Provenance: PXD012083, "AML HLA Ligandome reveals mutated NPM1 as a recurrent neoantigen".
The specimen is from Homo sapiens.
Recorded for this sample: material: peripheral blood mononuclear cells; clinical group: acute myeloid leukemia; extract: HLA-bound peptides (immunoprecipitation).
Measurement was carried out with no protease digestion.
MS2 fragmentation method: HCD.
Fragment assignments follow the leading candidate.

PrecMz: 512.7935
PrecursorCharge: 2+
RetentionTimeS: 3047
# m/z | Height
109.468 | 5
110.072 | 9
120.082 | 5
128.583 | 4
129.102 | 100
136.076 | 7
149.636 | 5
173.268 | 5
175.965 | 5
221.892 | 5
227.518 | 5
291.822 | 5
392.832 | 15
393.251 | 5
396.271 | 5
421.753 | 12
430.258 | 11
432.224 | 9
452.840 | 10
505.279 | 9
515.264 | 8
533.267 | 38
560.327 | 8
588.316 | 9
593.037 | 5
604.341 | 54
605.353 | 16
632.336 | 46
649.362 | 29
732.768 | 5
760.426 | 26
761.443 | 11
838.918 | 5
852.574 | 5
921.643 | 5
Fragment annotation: y3 393.251 | b4 432.224 | b5 533.267 | b6 632.336 | b7 760.426 | b8(2+) 430.258 | b5-H2O 515.264 | a6 604.341 | F immonium 120.082
Putative peptide: RSSTTVKVF [confident, 99%]
Modified residues: none; Chemical formula: C45H77N13O14; Theoretical neutral mass: 1023.5713 Da; Precursor error: +1.1 ppm; Cleavages seen: 5 of 8; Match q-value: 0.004; Taxon: Homo sapiens; Measured neutral mass: 1023.572 Da; Order not fixed by the main ion series: R1-T4